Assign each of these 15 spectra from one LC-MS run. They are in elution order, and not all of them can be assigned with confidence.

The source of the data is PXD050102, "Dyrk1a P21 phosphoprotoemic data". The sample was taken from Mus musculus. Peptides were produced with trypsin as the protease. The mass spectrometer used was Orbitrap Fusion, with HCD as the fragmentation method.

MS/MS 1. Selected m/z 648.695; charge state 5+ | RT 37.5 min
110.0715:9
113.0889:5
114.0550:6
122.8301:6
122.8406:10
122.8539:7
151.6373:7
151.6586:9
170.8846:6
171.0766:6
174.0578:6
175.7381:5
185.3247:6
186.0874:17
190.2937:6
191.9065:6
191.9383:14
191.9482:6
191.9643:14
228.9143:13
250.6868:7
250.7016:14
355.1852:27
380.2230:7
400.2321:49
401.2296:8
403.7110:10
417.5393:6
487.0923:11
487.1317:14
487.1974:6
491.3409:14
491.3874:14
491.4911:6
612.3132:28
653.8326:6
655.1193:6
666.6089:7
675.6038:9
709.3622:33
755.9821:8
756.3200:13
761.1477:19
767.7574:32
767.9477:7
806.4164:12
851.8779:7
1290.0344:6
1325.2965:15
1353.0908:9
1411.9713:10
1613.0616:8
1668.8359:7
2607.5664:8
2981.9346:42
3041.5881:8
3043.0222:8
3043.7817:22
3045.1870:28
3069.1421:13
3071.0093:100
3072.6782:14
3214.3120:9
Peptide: [Acetyl]-AGQPSHMPHGGS[Phospho]PNHLC[Carbamidomethyl]HALGPAPPPDPQR 55% or [Acetyl]-AGQPS[Phospho]HMPHGGSPNHLC[Carbamidomethyl]HALGPAPPPDPQR 30%
Positional isomers that this scan does not fully resolve.
Assigned peaks for the first candidate: y3 at 400.2321; y5 at 612.3132; y6 at 709.3622; y6(2+) at 355.1852; y7 at 806.4164; y7(2+) at 403.7110; b1 at 114.0550; b2 at 171.0766; b18(3+) at 675.6038; b21(3+) at 755.9821; imm H at 110.0715; b21(3+) isotope at 756.3200

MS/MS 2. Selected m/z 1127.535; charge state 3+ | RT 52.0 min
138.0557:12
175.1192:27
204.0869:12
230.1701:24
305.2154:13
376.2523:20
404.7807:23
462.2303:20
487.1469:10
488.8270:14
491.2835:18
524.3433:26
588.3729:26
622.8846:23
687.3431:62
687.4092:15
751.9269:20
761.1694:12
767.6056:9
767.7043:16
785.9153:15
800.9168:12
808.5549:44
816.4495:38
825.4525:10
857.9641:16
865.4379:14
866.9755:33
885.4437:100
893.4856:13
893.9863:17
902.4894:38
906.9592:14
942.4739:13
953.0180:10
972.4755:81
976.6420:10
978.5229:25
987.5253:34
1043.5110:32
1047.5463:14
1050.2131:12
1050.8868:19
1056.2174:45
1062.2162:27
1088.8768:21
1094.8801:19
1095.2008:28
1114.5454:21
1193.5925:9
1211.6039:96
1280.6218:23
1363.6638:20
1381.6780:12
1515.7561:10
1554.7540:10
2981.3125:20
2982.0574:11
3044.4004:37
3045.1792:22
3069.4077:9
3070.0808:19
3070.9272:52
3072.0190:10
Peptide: [TMTpro]-AK[TMTpro]PAAQS[Phospho]EEETATS[Phospho]PAASPTPQSAER 99%
Assigned peaks: y1 at 175.1192; y4 at 462.2303; y6 at 687.3431; y8 at 885.4437; y9 at 972.4755; y10 at 1043.5110; y11 at 1114.5454; y12 at 1211.6039; b1 at 376.2523; b2 at 808.5549; b2(2+) at 404.7807; b4 at 976.6420; b4(2+) at 488.8270; b5(2+) at 524.3433; b6(2+) at 588.3729; b9(2+) at 800.9168; b10(2+) at 865.4379; y12-H2O at 1193.5925; y13-H3PO4 at 1280.6218; y14-H3PO4 at 1381.6780; b7-H3PO4(2+) at 622.8846; b8-H3PO4(2+) at 687.4092; b9-H3PO4(2+) at 751.9269; b10-H3PO4(2+) at 816.4495; b11-H3PO4(2+) at 866.9755; b11-H2O(2+) at 906.9592; b12-H3PO4(2+) at 902.4894; b12-H2O(2+) at 942.4739; b13-H3PO4(2+) at 953.0180; b25-H3PO4(2+) at 1554.7540; parent-H3PO4(3+) at 1094.8801; tag ion at 305.2154

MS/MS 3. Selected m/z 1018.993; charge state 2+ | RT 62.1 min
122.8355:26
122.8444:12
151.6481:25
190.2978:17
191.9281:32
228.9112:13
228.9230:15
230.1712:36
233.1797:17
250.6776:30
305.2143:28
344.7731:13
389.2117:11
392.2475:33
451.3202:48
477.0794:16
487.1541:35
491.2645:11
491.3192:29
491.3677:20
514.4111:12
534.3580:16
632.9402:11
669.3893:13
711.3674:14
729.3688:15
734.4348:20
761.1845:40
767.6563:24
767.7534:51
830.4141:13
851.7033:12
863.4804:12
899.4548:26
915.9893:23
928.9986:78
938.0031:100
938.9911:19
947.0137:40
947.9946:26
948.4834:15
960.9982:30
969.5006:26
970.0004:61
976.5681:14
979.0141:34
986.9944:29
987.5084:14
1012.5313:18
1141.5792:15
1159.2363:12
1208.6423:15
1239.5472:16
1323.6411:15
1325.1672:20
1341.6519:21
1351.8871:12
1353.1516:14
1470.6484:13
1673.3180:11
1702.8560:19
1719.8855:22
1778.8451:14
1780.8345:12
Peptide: [TMTpro]-SYSSTS[Phospho]IEEAM[Oxidation]K[TMTpro] 95%
Assigned peaks: y1 at 451.3202; y3 at 669.3893; b1 at 392.2475; b4 at 729.3688; b5 at 830.4141; b8 at 1239.5472; y2-CH4SO at 534.3580; y4-CH4SO at 734.4348; y5-CH4SO at 863.4804; y6-CH4SO at 976.5681; b4-H2O at 711.3674; b6-H3PO4 at 899.4548; b7-H3PO4 at 1012.5313; b8-H3PO4 at 1141.5792; b10-H3PO4 at 1341.6519; parent-H3PO4(2+) at 970.0004; parent-CH4SO(2+) at 986.9944; tag ion at 305.2143

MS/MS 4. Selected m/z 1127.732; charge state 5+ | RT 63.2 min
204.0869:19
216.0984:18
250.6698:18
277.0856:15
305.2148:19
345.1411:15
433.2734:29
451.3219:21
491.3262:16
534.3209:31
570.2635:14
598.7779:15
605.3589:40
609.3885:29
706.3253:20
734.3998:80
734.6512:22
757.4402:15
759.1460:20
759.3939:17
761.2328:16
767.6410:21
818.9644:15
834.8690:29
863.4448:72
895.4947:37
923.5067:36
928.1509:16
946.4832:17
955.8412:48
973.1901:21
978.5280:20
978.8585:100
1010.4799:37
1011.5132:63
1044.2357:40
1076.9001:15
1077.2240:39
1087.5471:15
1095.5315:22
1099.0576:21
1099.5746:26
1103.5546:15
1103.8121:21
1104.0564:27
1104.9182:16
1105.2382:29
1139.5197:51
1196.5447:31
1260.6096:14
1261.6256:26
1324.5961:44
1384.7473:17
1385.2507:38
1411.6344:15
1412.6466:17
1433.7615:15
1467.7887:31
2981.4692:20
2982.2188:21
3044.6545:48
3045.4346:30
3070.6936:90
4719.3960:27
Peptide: [TMTpro]-QTAEEM[Oxidation]EGQSQEADGVNTT[Phospho]PVPS[Phospho]PASEDK[TMTpro]AEVHK[TMTpro]DEDSAK[TMTpro] 70% or [TMTpro]-QTAEEM[Oxidation]EGQSQEADGVNT[Phospho]TPVPS[Phospho]PASEDK[TMTpro]AEVHK[TMTpro]DEDSAK[TMTpro] 15%
Positional isomers that this scan does not fully resolve.
Assigned peaks for the first candidate: y1 at 451.3219; y3 at 609.3885; y9(2+) at 818.9644; y17(2+) at 1384.7473; y17(3+) at 923.5067; y19(3+) at 1011.5132; y21(3+) at 1076.9001; b1 at 433.2734; b2 at 534.3209; b3 at 605.3589; b4 at 734.3998; b5 at 863.4448; b6 at 1010.4799; b7 at 1139.5197; b8 at 1196.5447; b9 at 1324.5961; b10 at 1411.6344; y19-H3PO4(2+) at 1467.7887; b6-CH4SO at 946.4832; b9-CH4SO at 1260.6096; int. SQE at 345.1411; tag ion at 305.2148; y17(2+) isotope at 1385.2507; b10 isotope at 1412.6466

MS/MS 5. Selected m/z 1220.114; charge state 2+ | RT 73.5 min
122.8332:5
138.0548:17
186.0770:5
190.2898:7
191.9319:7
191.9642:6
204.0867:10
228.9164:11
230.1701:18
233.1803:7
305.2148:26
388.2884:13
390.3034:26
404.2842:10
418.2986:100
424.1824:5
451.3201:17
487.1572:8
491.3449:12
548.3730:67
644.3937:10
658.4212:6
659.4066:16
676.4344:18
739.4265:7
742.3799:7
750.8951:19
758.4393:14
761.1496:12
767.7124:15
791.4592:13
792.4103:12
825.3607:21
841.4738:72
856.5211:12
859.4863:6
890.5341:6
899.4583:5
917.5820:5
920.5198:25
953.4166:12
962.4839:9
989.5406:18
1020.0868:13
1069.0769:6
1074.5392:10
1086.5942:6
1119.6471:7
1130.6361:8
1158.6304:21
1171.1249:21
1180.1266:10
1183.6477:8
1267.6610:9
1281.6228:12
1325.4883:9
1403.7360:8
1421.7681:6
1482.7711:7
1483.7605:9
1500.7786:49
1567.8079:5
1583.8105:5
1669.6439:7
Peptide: [TMTpro]-LPENT[Phospho]PPC[Carbamidomethyl]QQVDQPK[TMTpro] 99%
Assigned peaks: y1 at 451.3201; y2 at 548.3730; y3 at 676.4344; y4 at 791.4592; y5 at 890.5341; y9 at 1403.7360; y10 at 1500.7786; y10(2+) at 750.8951; b1 at 418.2986; b3 at 644.3937; b4 at 758.4393; y3-H2O at 658.4212; y3-NH3 at 659.4066; y10-H2O at 1482.7711; y10-NH3 at 1483.7605; y10-NH3(2+) at 742.3799; y11-H3PO4 at 1583.8105; y11-H3PO4(2+) at 792.4103; y14-H3PO4(2+) at 962.4839; b5-H3PO4 at 841.4738; a1 at 390.3034; parent-H3PO4(2+) at 1171.1249; tag ion at 305.2148

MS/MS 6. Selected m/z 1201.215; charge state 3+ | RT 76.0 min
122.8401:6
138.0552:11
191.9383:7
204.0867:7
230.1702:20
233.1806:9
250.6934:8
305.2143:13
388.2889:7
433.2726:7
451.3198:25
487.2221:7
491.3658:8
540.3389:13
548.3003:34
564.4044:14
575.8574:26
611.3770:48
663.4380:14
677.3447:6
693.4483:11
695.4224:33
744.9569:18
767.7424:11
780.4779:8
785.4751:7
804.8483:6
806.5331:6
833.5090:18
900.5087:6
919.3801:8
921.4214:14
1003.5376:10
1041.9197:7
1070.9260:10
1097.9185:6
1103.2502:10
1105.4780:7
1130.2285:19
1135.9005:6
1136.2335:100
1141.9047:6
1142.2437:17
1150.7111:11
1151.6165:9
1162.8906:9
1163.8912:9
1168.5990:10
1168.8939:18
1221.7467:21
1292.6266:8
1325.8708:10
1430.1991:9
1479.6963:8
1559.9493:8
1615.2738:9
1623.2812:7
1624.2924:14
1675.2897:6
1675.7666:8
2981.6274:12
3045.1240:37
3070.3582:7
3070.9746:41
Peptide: [TMTpro]-QNGSNDS[Phospho]DRYS[Phospho]DNDEDSK[TMTpro]IELK[TMTpro] 65% or [TMTpro]-QNGSNDSDRY[Phospho]S[Phospho]DNDEDSK[TMTpro]IELK[TMTpro] 15%
Positional isomers that this scan does not fully resolve.
Assigned peaks for the first candidate: y1 at 451.3198; y2 at 564.4044; y3 at 693.4483; y4 at 806.5331; y6 at 1325.8708; y6(2+) at 663.4380; y8(2+) at 785.4751; b1 at 433.2726; y14-H3PO4(2+) at 1151.6165; y16-H3PO4(2+) at 1292.6266; tag ion at 305.2143

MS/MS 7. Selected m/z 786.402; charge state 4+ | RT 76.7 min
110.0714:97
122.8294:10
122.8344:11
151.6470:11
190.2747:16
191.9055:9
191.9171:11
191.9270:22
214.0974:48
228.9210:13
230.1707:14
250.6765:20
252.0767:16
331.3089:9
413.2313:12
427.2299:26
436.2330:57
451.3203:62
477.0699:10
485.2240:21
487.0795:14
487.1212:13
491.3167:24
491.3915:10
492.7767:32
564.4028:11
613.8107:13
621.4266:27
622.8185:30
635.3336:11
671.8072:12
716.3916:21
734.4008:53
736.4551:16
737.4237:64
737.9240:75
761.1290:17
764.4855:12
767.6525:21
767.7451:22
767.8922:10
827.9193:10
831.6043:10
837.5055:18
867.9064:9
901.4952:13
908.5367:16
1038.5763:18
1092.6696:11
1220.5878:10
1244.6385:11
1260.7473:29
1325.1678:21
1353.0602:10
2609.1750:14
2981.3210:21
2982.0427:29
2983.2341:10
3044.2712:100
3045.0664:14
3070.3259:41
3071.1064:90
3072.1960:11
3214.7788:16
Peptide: [TMTpro]-SSS[Phospho]SVHLMEPQTTVVH[Oxidation]NATDGIK[TMTpro] 35% or [TMTpro]-SSSS[Phospho]VHLM[Oxidation]EPQTTVVHNATDGIK[TMTpro] 15% or [TMTpro]-S[Phospho]SSSVHLM[Oxidation]EPQTTVVHNATDGIK[TMTpro] 15% or [TMTpro]-SSS[Phospho]SVHLM[Oxidation]EPQTTVVHNATDGIK[TMTpro] 15%
Positional isomers that this scan does not fully resolve.
Assigned peaks for the first candidate: y1 at 451.3203; y2 at 564.4028; y3 at 621.4266; y4 at 736.4551; y5 at 837.5055; y6 at 908.5367; y11(2+) at 737.9240; b6(2+) at 485.2240; b9(2+) at 671.8072; b4-H3PO4 at 635.3336; b5-H3PO4 at 734.4008; b6-H3PO4(2+) at 436.2330; b7-H3PO4(2+) at 492.7767; b9-H3PO4 at 1244.6385; b9-H3PO4(2+) at 622.8185; imm H at 110.0714

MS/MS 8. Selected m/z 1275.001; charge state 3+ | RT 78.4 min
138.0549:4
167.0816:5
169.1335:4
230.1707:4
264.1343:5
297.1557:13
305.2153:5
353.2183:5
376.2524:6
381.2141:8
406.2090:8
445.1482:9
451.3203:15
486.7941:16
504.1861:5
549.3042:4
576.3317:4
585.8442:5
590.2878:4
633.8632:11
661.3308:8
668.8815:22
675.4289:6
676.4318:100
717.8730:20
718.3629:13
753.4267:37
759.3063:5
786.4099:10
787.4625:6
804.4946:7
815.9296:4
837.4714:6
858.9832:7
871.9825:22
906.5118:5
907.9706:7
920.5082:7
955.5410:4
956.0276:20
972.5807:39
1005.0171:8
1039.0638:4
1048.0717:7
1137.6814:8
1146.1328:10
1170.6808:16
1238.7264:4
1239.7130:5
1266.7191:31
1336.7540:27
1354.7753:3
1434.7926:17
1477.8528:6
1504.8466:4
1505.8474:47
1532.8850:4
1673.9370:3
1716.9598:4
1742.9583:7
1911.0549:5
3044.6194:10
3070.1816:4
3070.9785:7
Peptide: [TMTpro]-AAEEK[TMTpro]EPAAPAS[Phospho]PAPSPVPS[Phospho]PTPAQPQK[TMTpro] 99%
Assigned peaks: y1 at 451.3203; y3 at 676.4318; y4 at 804.4946; y6 at 972.5807; y6(2+) at 486.7941; y8 at 1170.6808; y8(2+) at 585.8442; y10(2+) at 717.8730; y12(2+) at 815.9296; y14(2+) at 907.9706; b1 at 376.2524; b3 at 576.3317; b5 at 1137.6814; b6 at 1266.7191; b6(2+) at 633.8632; b9 at 1505.8474; b9(2+) at 753.4267; b11 at 1673.9370; b11(2+) at 837.4714; b14(2+) at 1005.0171; y4-NH3 at 787.4625; y9-H3PO4 at 1239.7130; y10-H3PO4 at 1336.7540; y10-H3PO4(2+) at 668.8815; y12-H3PO4 at 1532.8850; y14-H3PO4 at 1716.9598; y14-H3PO4(2+) at 858.9832; b12-H3PO4 at 1742.9583; b12-H3PO4(2+) at 871.9825; b13-H3PO4(2+) at 920.5082; b14-H3PO4 at 1911.0549; b14-H3PO4(2+) at 956.0276; b16-H3PO4(2+) at 1048.0717; b18-H3PO4(2+) at 1146.1328; a6 at 1238.7264; a9 at 1477.8528; int. PAQ at 297.1557; int. PSPV at 381.2141; int. PAS[Phospho]PA at 504.1861; int. PAPSPV at 549.3042; tag ion at 305.2153

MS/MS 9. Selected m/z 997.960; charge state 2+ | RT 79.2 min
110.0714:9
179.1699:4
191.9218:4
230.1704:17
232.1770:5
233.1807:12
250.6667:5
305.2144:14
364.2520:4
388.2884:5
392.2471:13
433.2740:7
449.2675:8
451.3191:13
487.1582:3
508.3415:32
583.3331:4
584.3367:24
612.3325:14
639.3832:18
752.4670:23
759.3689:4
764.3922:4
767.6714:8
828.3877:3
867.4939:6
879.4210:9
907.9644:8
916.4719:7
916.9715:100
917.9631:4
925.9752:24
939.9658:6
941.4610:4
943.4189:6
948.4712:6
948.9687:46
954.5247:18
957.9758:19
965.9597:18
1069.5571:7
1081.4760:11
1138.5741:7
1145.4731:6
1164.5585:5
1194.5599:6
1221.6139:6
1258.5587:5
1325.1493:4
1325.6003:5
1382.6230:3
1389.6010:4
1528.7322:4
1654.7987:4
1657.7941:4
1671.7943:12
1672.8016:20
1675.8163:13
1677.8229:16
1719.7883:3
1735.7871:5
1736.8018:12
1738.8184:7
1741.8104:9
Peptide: [TMTpro]-SGYM[Oxidation]S[Phospho]DSDLMGK[TMTpro] 99%
Assigned peaks: y1 at 451.3191; y2 at 508.3415; y3 at 639.3832; y4 at 752.4670; y5 at 867.4939; y6 at 954.5247; y7 at 1069.5571; b1 at 392.2471; b2 at 449.2675; b3 at 612.3325; b4 at 759.3689; y8-H3PO4 at 1138.5741; b5-H3PO4 at 828.3877; b6-H3PO4 at 943.4189; b8-H3PO4 at 1145.4731; b9-H3PO4 at 1258.5587; b10-H3PO4 at 1389.6010; a1 at 364.2520; a3 at 584.3367; parent-H3PO4(2+) at 948.9687; parent-CH4SO(2+) at 965.9597; tag ion at 305.2144

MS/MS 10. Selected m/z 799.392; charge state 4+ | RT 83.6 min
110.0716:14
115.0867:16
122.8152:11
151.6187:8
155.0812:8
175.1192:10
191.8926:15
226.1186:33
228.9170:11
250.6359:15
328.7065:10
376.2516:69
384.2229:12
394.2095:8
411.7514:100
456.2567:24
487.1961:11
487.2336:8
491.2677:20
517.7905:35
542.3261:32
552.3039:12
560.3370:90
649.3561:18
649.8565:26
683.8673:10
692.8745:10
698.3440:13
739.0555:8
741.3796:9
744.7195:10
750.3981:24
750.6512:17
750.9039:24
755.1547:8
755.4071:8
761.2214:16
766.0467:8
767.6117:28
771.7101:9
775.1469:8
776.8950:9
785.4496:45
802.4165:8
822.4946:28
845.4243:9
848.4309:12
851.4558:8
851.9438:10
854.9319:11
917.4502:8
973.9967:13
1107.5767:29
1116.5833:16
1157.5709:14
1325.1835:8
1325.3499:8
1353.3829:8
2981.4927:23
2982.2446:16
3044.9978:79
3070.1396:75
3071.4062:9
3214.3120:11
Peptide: [TMTpro]-APSPQPGLGS[Phospho]IHADSPPS[Phospho]PDPIRPPSR 80% or [TMTpro]-APSPQPGLGSIHADS[Phospho]PPS[Phospho]PDPIRPPSR 10%
Positional isomers that this scan does not fully resolve.
Assigned peaks for the first candidate: y1 at 175.1192; y4 at 456.2567; y7 at 822.4946; y7(2+) at 411.7514; y9(2+) at 517.7905; y12(2+) at 698.3440; b1 at 376.2516; b3 at 560.3370; b5 at 785.4496; y10-H3PO4(2+) at 552.3039; y12-H3PO4(2+) at 649.3561; y13-H3PO4(2+) at 692.8745; b3-H2O at 542.3261; b15-H3PO4(2+) at 851.4558; int. PG at 155.0812; int. PQ at 226.1186; imm H at 110.0716; y12-H3PO4(2+) isotope at 649.8565

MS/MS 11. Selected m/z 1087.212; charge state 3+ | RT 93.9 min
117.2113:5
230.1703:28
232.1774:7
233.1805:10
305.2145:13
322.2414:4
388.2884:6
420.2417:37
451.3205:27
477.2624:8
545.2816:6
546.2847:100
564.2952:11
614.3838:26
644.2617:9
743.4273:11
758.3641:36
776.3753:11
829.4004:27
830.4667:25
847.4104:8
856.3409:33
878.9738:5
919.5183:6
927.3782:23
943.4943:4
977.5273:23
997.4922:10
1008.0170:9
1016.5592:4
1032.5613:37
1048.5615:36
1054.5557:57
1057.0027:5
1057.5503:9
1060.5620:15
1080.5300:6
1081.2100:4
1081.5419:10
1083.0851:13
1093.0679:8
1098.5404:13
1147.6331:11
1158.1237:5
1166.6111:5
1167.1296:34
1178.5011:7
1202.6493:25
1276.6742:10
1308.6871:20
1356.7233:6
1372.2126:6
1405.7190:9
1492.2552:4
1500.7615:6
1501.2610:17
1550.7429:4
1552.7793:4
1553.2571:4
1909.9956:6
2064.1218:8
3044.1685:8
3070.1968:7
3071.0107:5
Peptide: [TMTpro]-DGS[Phospho]PDAPATPEK[TMTpro]EEVAFSEYK[TMTpro] 99%
Assigned peaks: y1 at 451.3205; y2 at 614.3838; y3 at 743.4273; y5 at 977.5273; y6 at 1048.5615; y7 at 1147.6331; y8 at 1276.6742; y9 at 1405.7190; y10(2+) at 919.5183; y12 at 2064.1218; y12(2+) at 1032.5613; y13(2+) at 1083.0851; y15(2+) at 1167.1296; y16(2+) at 1202.6493; y18(2+) at 1308.6871; b1 at 420.2417; b2 at 477.2624; b3 at 644.2617; b5 at 856.3409; b6 at 927.3782; b14(2+) at 1057.0027; y15-H2O(2+) at 1158.1237; b3-H3PO4 at 546.2847; b5-H3PO4 at 758.3641; b6-H3PO4 at 829.4004; b8-H3PO4 at 997.4922; b9-H3PO4 at 1098.5404; b9-H2O at 1178.5011; b12-H3PO4(2+) at 878.9738; b13-H3PO4(2+) at 943.4943; b14-H3PO4(2+) at 1008.0170; b15-H3PO4(2+) at 1057.5503; b16-H3PO4(2+) at 1093.0679; b17-H3PO4(2+) at 1166.6111; parent-H3PO4(3+) at 1054.5557; parent-H2O(3+) at 1081.2100; parent-NH3(3+) at 1081.5419; int. PEK[TMTpro]EEV at 1016.5592; tag ion at 305.2145

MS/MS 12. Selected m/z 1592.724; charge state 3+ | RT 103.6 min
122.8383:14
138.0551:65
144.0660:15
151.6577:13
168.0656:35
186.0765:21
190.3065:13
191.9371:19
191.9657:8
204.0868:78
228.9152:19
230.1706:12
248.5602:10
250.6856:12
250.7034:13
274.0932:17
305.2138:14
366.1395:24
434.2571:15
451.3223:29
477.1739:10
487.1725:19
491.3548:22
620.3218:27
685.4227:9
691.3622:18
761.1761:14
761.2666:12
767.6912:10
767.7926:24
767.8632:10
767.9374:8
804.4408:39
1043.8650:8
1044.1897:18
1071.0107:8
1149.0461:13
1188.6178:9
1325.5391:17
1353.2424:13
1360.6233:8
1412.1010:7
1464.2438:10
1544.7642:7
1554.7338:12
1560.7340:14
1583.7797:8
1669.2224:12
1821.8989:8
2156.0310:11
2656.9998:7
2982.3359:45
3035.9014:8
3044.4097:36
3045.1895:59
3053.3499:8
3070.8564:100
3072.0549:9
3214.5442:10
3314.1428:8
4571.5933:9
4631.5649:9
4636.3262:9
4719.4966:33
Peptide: [TMTpro]-EADALPASTQEQDQAHGSSS[Phospho]PEPAGSPSEGEGVSTWESFK[TMTpro] 60% or [TMTpro]-EADALPASTQEQDQAHGSS[Phospho]SPEPAGSPSEGEGVSTWESFK[TMTpro] 15% or [TMTpro]-EADALPAS[Phospho]TQEQDQAHGSSSPEPAGSPSEGEGVSTWESFK[TMTpro] 5%
Positional isomers that this scan does not fully resolve.
Assigned peaks for the first candidate: y1 at 451.3223; y3 at 685.4227; y7 at 1188.6178; y18 at 2156.0310; b1 at 434.2571; b3 at 620.3218; b4 at 691.3622; b5 at 804.4408; b18(2+) at 1071.0107; b20-H3PO4(2+) at 1149.0461; tag ion at 305.2138

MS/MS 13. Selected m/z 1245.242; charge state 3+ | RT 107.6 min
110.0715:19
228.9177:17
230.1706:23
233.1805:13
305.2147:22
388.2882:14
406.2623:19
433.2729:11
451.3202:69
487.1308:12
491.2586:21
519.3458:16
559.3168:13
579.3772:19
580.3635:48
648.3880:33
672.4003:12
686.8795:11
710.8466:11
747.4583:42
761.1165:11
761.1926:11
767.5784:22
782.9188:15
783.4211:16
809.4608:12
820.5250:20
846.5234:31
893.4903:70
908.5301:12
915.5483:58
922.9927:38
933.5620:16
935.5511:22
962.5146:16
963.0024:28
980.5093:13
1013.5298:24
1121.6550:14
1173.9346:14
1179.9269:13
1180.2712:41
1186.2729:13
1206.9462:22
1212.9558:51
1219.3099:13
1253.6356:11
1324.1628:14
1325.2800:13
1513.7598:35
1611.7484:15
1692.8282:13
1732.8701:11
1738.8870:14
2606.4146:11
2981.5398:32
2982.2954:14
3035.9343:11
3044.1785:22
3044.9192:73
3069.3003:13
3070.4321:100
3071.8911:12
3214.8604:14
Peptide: [TMTpro]-TLEVVS[Phospho]PSQSVTGSAGHTPYYQS[Phospho]PTDEK[TMTpro] 65% or [TMTpro]-TLEVVSPSQS[Phospho]VTGSAGHTPYYQS[Phospho]PTDEK[TMTpro] 5% or [TMTpro]-TLEVVSPS[Phospho]QSVTGSAGHTPYYQS[Phospho]PTDEK[TMTpro] 5% or [TMTpro]-TLEVVSPSQSVTGSAGHT[Phospho]PYYQS[Phospho]PTDEK[TMTpro] 5%
Positional isomers that this scan does not fully resolve.
Assigned peaks for the first candidate: y1 at 451.3202; y2 at 580.3635; y5 at 893.4903; b1 at 406.2623; b2 at 519.3458; b3 at 648.3880; b4 at 747.4583; b5 at 846.5234; b6 at 1013.5298; y6-H3PO4 at 962.5146; y8-H3PO4 at 1253.6356; y10-H3PO4 at 1513.7598; b6-H3PO4 at 915.5483; imm H at 110.0715; tag ion at 305.2147

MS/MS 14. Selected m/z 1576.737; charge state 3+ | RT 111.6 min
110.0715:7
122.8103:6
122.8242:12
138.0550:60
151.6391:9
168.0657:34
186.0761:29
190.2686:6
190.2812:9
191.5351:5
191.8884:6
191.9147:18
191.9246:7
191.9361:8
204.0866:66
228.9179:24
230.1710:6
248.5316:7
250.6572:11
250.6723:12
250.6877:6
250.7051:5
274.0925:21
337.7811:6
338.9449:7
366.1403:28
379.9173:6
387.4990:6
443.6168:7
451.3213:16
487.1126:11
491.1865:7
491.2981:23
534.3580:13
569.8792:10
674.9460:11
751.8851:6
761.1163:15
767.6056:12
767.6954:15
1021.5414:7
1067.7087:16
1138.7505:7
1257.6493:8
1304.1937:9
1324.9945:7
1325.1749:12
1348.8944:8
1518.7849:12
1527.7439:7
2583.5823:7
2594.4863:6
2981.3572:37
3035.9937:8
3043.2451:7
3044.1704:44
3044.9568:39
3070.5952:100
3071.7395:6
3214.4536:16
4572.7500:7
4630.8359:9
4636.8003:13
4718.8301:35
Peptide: [TMTpro]-YM[Oxidation]AENPT[Phospho]AGVVQEEEEDNLEYDS[Phospho]DGNPIAPSK[TMTpro]K[TMTpro] 30% or [TMTpro]-YM[Oxidation]AENPT[Phospho]AGVVQEEEEDNLEY[Phospho]DSDGNPIAPSK[TMTpro]K[TMTpro] 15% or [TMTpro]-YM[Oxidation]AENPTAGVVQEEEEDNLEY[Phospho]DS[Phospho]DGNPIAPSK[TMTpro]K[TMTpro] 10% or [TMTpro]-Y[Phospho]M[Oxidation]AENPT[Phospho]AGVVQEEEEDNLEYDSDGNPIAPSK[TMTpro]K[TMTpro] 5%
Positional isomers that this scan does not fully resolve.
Assigned peaks for the first candidate: y1 at 451.3213; y4 at 1067.7087; y4(2+) at 534.3580; y5 at 1138.7505; y5(2+) at 569.8792; y7 at 1348.8944; y7(2+) at 674.9460

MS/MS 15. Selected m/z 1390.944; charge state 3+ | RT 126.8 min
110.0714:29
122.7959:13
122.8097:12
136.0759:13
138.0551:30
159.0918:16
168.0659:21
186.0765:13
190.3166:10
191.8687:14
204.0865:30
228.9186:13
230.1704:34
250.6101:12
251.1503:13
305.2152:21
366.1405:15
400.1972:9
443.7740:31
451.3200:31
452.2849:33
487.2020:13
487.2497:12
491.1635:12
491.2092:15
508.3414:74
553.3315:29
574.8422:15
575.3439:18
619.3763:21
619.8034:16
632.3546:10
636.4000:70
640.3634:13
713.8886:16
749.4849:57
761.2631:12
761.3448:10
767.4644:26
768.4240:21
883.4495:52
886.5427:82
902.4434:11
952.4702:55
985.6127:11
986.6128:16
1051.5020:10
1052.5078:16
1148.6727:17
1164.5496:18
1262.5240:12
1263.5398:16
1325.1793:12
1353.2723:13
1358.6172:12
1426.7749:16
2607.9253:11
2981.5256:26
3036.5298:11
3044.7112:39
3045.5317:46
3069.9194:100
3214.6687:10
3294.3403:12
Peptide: [TMTpro]-FTSQDS[Phospho]PDGQYENSEGGWMEDYDYVHLQGK[TMTpro] 99%
Assigned peaks: y1 at 451.3200; y2 at 508.3414; y3 at 636.4000; y4 at 749.4849; y5 at 886.5427; y5(2+) at 443.7740; y6 at 985.6127; y7 at 1148.6727; y7(2+) at 574.8422; y8(2+) at 632.3546; y9 at 1426.7749; y9(2+) at 713.8886; y15(2+) at 1051.5020; b1 at 452.2849; b2 at 553.3315; b3 at 640.3634; b4 at 768.4240; b5 at 883.4495; b8 at 1262.5240; y3-NH3 at 619.3763; b6-H3PO4 at 952.4702; b8-H3PO4 at 1164.5496; int. HL at 251.1503; int. YVH at 400.1972; imm H at 110.0714; imm Y at 136.0759; imm W at 159.0918; tag ion at 305.2152; y7(2+) isotope at 575.3439